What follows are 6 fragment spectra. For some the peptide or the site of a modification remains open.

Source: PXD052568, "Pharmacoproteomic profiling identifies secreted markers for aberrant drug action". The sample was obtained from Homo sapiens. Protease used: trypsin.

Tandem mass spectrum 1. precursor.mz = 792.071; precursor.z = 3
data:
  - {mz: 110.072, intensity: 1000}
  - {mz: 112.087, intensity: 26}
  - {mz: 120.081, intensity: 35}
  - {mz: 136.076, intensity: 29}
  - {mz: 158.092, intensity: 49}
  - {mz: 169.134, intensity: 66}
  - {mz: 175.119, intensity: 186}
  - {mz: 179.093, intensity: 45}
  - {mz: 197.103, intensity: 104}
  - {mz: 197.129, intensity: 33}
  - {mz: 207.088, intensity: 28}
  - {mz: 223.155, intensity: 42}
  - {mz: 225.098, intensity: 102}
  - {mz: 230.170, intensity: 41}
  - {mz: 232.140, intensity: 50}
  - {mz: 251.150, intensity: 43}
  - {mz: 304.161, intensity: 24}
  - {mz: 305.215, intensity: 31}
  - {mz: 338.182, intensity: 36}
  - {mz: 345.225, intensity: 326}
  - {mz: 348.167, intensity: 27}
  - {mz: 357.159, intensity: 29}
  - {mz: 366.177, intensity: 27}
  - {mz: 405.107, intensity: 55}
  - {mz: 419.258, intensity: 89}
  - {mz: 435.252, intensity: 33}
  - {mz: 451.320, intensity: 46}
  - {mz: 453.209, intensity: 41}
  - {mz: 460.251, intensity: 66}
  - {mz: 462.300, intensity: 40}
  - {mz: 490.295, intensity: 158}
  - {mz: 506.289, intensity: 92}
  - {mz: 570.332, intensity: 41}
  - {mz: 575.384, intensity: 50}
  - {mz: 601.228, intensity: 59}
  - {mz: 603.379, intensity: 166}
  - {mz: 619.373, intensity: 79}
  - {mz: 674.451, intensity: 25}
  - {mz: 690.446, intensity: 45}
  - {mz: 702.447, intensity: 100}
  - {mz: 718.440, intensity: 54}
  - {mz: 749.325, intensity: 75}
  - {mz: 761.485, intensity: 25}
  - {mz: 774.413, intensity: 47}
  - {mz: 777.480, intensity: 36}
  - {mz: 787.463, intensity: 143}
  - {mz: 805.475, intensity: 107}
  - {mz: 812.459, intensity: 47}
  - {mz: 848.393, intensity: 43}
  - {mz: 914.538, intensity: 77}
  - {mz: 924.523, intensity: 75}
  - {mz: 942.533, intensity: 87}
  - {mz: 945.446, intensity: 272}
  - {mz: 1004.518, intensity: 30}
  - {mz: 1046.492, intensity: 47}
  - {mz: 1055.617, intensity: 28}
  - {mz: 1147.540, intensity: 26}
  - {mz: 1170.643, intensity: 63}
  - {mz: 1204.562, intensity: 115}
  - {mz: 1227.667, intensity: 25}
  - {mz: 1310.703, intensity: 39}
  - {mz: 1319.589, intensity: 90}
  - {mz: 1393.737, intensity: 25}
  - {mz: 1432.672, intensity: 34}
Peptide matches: none found

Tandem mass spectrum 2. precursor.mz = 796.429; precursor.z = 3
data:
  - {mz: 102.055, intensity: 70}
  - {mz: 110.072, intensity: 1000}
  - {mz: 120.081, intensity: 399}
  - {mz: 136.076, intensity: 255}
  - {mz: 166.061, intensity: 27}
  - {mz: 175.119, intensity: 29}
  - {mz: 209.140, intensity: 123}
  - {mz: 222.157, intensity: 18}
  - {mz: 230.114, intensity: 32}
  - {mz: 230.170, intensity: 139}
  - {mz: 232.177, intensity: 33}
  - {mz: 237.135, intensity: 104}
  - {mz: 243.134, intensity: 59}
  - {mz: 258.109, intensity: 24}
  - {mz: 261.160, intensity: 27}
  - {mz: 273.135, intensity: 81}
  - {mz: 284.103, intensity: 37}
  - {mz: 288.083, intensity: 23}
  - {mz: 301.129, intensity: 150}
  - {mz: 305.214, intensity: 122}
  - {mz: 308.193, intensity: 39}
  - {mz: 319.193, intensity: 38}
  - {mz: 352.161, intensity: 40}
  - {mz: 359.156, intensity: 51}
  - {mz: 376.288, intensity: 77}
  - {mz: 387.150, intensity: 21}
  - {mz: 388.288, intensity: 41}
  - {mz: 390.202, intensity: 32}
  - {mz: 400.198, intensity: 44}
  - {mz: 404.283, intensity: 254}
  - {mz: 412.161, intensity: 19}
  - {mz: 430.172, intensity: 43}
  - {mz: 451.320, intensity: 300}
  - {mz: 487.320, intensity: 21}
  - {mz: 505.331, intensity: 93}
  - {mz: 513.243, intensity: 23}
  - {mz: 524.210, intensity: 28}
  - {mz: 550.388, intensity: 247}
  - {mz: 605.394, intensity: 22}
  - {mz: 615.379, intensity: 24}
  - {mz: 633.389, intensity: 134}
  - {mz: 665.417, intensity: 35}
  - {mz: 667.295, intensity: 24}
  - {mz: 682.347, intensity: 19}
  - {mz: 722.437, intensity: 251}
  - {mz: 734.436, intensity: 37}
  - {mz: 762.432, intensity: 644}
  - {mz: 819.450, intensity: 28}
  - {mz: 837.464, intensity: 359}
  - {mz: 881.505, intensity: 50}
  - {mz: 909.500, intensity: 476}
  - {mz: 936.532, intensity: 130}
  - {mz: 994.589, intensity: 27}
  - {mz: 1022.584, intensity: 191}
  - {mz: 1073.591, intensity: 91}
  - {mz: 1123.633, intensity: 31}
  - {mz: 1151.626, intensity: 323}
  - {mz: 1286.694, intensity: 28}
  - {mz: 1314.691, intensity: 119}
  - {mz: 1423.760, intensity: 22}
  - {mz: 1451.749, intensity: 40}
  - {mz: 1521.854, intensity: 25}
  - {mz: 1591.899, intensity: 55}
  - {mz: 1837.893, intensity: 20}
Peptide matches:
1) (tmtpro)-VTQEFLEYHVN(deam)GDVK(tmtpro) | secure, 99%
Peak annotations:
mz,ion
110.072,imm. H
762.432,b4
909.500,b5
120.081,imm. F
837.464,y5
1151.626,b7
451.320,y1
136.076,imm. Y
404.283,b1
722.437,y4
550.388,y2
1022.584,b6
301.129,int. YH
633.389,b3
936.532,y6
209.140,int. HV-28
305.214,cleaved tag
1314.691,b8
237.135,int. HV
505.331,b2
1073.591,y7
273.135,int. YH-28
376.288,a1
102.055,imm. E
243.134,int. LE
359.156,int. TQE
881.505,a5
400.198,int. YHV
430.172,int. EYH
1451.749,b9
352.161,int. HVN(deam)
734.436,a4
665.417,y3
390.202,int. EFL
230.114,int. TQ
1123.633,a7
819.450,y5-18
1286.694,a8
261.160,int. FL
994.589,a6
615.379,b3-18
258.109,int. QE
288.083,int. N(deam)GD
1423.760,a9
605.394,a3
487.320,b2-18
387.150,int. VN(deam)GD
1837.893,b13
412.161,int. EYH-18

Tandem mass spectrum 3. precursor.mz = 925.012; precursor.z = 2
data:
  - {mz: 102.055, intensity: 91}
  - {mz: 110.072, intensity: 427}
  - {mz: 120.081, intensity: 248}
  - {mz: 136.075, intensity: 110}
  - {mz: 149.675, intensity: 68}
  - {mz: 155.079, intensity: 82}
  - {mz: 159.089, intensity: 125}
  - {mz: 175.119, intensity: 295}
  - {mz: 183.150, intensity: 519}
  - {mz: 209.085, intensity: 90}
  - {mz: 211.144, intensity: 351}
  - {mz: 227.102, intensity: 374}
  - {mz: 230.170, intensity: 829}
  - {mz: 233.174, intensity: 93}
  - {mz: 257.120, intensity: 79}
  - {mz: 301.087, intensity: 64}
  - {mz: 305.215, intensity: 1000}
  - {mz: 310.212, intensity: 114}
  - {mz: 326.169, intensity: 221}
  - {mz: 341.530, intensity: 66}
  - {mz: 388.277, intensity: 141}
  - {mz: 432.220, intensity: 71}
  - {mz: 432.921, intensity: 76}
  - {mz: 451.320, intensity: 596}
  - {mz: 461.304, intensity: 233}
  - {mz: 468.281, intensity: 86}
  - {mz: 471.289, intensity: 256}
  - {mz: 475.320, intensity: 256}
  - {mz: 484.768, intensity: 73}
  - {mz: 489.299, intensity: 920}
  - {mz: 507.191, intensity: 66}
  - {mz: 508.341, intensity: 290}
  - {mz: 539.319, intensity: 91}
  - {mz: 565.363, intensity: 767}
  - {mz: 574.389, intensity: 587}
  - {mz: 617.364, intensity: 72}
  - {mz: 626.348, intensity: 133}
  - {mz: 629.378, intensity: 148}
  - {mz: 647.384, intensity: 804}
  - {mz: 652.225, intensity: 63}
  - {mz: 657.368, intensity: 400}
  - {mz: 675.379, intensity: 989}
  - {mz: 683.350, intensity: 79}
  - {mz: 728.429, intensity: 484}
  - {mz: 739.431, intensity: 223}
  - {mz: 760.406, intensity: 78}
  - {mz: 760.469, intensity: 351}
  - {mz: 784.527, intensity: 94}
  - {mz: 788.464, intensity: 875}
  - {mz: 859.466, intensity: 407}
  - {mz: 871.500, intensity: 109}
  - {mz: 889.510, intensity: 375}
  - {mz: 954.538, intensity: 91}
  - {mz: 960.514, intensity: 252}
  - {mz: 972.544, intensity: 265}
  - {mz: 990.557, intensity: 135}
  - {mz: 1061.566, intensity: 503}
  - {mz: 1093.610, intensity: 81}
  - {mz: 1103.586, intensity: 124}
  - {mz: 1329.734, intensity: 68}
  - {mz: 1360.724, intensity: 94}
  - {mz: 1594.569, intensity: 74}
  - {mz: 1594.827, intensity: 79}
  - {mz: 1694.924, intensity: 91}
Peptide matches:
1) (tmtpro)-PSWITTMYGGK(tmtpro) | secure, 99%
Peak annotations:
mz,ion
305.215,cleaved tag
675.379,b3
489.299,b2
788.464,b4
647.384,a3
565.363,y3
451.320,y1
1061.566,y7
728.429,y4
859.466,y5
657.368,b3-18
889.510,b5
760.469,a4
508.341,y2
972.544,b6-18
471.289,b2-18
960.514,y6
461.304,a2
990.557,b6
1103.586,b7-18
136.075,imm. Y
871.500,b5-18
1360.724,y9

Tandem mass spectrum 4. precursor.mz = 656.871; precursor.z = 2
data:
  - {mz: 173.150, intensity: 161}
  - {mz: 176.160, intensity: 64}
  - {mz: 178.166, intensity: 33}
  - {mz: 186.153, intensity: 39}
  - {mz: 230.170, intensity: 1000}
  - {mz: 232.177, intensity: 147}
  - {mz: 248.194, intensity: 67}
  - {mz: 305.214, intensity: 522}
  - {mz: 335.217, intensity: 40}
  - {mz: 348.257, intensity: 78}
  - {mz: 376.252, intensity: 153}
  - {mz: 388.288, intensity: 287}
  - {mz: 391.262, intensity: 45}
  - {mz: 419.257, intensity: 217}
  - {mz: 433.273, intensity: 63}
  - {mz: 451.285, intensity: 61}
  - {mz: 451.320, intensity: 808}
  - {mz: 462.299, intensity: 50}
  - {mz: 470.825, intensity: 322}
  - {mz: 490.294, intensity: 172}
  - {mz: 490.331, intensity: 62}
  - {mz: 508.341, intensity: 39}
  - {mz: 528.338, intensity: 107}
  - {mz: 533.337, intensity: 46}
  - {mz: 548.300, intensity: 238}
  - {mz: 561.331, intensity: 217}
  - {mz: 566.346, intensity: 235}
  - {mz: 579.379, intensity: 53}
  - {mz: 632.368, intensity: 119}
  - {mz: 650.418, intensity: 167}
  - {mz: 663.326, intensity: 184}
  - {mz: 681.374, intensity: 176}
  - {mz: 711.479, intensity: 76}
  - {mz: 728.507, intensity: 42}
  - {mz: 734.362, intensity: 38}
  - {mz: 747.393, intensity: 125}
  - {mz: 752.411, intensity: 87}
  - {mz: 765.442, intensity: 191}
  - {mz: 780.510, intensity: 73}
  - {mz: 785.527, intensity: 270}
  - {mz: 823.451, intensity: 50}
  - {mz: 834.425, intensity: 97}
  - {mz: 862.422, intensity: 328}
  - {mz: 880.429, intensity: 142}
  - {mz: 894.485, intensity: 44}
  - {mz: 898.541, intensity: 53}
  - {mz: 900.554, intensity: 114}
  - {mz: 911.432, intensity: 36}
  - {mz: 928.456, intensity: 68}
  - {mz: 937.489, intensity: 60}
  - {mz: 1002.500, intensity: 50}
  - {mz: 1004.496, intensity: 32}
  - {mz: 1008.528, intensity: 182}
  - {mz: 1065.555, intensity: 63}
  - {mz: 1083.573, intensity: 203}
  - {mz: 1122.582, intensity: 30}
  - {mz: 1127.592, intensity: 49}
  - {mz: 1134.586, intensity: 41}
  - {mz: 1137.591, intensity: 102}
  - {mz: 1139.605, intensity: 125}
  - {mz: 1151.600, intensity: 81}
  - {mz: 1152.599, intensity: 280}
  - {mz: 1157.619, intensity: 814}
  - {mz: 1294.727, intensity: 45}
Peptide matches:
1) (tmtpro)-NAAAN(deam)DK(tmtpro) | secure, 99%
Peak annotations:
mz,ion
451.320,y1
305.214,cleaved tag
862.422,b6
566.346,y2
419.257,b1
561.331,b3
681.374,y3
490.294,b2
747.393,b5
632.368,b4
834.425,a6
752.411,y4
823.451,y5
462.299,a2
533.337,a3
391.262,a1
894.485,y6

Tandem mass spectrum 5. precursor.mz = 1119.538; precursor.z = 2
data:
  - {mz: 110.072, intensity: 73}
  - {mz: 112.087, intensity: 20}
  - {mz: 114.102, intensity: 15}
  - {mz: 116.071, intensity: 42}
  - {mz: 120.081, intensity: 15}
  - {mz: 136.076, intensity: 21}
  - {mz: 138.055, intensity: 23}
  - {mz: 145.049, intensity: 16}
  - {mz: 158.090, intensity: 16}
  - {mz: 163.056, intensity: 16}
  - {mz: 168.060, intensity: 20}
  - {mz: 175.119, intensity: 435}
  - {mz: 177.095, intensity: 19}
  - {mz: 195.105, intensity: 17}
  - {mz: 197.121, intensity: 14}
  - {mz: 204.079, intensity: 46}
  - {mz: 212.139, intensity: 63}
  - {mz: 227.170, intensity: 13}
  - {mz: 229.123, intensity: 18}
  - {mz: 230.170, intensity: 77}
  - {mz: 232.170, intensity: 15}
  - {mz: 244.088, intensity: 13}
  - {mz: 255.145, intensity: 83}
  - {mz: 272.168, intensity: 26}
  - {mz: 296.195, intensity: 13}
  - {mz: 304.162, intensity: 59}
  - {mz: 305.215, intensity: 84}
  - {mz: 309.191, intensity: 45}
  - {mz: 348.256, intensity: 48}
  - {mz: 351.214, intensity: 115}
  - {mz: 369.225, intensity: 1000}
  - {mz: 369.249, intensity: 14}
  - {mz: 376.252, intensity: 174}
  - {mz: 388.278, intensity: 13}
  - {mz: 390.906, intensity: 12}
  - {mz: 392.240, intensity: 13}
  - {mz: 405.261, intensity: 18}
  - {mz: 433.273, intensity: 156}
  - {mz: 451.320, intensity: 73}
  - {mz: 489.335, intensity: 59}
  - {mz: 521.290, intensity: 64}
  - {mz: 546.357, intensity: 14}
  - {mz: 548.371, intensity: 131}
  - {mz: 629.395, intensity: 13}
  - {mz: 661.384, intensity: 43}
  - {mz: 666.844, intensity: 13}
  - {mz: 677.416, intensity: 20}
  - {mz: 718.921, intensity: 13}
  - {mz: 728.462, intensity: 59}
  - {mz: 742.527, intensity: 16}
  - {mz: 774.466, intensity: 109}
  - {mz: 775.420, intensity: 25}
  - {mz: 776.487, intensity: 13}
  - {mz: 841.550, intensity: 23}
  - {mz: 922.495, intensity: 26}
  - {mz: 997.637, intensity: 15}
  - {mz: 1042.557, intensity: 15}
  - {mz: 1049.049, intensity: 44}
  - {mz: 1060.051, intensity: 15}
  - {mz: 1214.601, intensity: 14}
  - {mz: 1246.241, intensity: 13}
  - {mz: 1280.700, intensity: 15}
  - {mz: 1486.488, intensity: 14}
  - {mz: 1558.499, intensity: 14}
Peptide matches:
1) (tmtpro)-ALGN(deam)NFYEYYVDDPPR | secure, 98%
Peak annotations:
mz,ion
369.225,y3
175.119,y1
376.252,b1
351.214,y3-18
305.215,cleaved tag
255.145,y2-17
489.335,b2
348.256,a1
661.384,b4
922.495,b6
272.168,y2
775.420,b5
136.076,imm. Y
112.087,imm. R-17
158.090,y1-17
120.081,imm. F
546.357,b3
1214.601,b8

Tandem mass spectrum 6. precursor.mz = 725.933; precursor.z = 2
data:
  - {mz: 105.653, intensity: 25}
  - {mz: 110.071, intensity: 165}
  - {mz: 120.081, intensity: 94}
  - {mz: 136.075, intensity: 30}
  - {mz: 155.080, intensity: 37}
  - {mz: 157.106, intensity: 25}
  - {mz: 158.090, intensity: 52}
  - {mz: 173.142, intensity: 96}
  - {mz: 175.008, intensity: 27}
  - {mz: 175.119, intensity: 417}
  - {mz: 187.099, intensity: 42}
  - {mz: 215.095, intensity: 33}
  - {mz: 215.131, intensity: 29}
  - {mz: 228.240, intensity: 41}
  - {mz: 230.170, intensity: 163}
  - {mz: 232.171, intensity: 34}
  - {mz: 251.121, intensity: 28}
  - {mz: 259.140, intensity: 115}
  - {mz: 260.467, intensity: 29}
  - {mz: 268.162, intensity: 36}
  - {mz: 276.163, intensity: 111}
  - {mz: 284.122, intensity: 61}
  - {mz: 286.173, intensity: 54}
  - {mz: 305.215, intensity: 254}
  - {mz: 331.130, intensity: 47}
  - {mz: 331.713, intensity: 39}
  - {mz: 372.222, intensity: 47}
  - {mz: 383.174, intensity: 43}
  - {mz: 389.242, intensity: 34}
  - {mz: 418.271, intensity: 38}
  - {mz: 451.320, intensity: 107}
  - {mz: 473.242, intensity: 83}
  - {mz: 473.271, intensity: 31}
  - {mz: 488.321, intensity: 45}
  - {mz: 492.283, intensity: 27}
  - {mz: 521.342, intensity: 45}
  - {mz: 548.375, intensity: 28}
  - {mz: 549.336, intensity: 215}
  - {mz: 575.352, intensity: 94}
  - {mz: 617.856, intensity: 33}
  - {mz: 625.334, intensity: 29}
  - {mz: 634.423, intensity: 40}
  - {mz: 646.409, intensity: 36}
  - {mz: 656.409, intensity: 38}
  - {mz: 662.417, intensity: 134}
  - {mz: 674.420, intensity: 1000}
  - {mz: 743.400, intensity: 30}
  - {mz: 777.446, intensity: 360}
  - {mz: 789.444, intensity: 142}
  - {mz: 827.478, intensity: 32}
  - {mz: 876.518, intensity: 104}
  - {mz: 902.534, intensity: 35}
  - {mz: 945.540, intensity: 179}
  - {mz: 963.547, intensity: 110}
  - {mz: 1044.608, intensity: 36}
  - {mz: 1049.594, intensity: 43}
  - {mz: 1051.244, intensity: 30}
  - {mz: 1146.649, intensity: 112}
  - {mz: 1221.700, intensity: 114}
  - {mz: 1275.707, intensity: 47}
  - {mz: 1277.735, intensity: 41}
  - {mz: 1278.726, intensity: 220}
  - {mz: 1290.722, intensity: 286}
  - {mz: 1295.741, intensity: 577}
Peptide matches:
1) (tmtpro)-PFIDVSVITR | secure, 99%
Peak annotations:
mz,ion
674.420,y6
175.119,y1
777.446,b4
305.215,cleaved tag
549.336,b2
945.540,b6-18
789.444,y7
662.417,b3
259.140,y2-17
276.163,y2
963.547,b6
876.518,b5
120.081,imm. F
575.352,y5
158.090,y1-17
372.222,y3-17
488.321,y4
521.342,a2
1049.594,y9
634.423,a3
656.409,y6-18
1044.608,b7-18
902.534,y8